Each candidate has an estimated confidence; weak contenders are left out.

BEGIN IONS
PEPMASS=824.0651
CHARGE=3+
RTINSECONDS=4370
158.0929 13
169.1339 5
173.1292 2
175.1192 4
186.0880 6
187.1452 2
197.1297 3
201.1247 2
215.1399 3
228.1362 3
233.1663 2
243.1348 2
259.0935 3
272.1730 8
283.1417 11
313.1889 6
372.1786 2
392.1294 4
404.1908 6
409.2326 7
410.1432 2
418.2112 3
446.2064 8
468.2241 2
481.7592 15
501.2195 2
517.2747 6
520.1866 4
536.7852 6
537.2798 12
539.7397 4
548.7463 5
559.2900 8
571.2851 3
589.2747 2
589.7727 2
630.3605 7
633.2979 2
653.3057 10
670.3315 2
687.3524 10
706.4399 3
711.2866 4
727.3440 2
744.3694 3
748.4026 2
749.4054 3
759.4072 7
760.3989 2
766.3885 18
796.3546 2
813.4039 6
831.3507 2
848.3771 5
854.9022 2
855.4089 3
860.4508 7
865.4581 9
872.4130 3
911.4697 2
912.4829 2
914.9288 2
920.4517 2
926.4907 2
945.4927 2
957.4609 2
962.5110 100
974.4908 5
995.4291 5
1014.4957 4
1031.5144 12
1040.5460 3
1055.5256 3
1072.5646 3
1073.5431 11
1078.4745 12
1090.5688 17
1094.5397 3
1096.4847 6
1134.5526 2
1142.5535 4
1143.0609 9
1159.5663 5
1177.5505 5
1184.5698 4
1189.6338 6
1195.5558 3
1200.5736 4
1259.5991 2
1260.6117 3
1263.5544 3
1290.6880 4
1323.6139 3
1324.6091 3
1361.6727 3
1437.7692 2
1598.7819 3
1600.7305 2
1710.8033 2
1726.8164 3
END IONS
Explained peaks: a2 (158.09) | internal PV-CO (169.13) | internal TV-CO (173.13) | y1 (175.12) | b2 (186.09) | internal PV (197.13) | internal TV (201.12) | internal VQ (228.14) | y2 (272.17) | b3 (283.14) | internal C(cm)FT-H2O (392.13) | y3 (409.23) | internal C(cm)FT (410.14) | internal PGQY (446.21) | b5 (468.22) | y8^2 (481.76) | y9-H2O^2 (536.79) | y9-NH3^2 (537.28) | internal PGQYI (559.29) | y5 (653.31) | internal PGQYIQ (687.35) | b7-NH3 (727.34) | b7 (744.37) | y6 (766.39) | y14-H2O^2 (854.90) | b8-NH3 (855.41) | y7 (865.46) | y15-H2O^2 (911.47) | y15^2 (920.45) | y8-NH3 (945.49) | y8 (962.51) | y9-H2O (1072.56) | y9-NH3 (1073.54) | y9 (1090.57) | y18^2 (1094.54) | y19-NH3^2 (1134.55) | y19^2 (1143.06) | y10 (1189.63) | b11-H2O (1263.55) | y11 (1290.69) | y12 (1437.77) | y13 (1598.78) | y14 (1726.82)
Top candidate: NAPGQYIQC(cm)FTVQPVLDEHPR
Match probability: 0.99
Modifications: carboxymethylation on C9
Molecular formula: C109H164N30O34S
Theoretical neutral mass: 2469.1747 Da
Share of listed intensity explained: 62%
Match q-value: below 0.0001
Taxon: Mus musculus
Measured neutral mass: 2469.173 Da
Order taken from the database: N1-A2, G4-Q5, D17-E18
Likely also present: IAQLEEELEEEQGNTELINDR/3 at m/z 824.73, with b3 (313.19) | y3 (404.19) | y4 (517.27) | y5 (630.36) | y6 (759.41) | b7 (813.40) | y7 (860.45) | b8 (926.49) | y8 (974.49) | y9 (1031.51) | b9 (1055.53) | b10 (1184.57)

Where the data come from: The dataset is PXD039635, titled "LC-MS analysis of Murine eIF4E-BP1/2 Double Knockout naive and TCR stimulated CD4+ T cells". The sample originates from Mus musculus. Sample details: material: CD4+ T cells. Digestion was done with trypsin. Mass spectrometer: Orbitrap Fusion.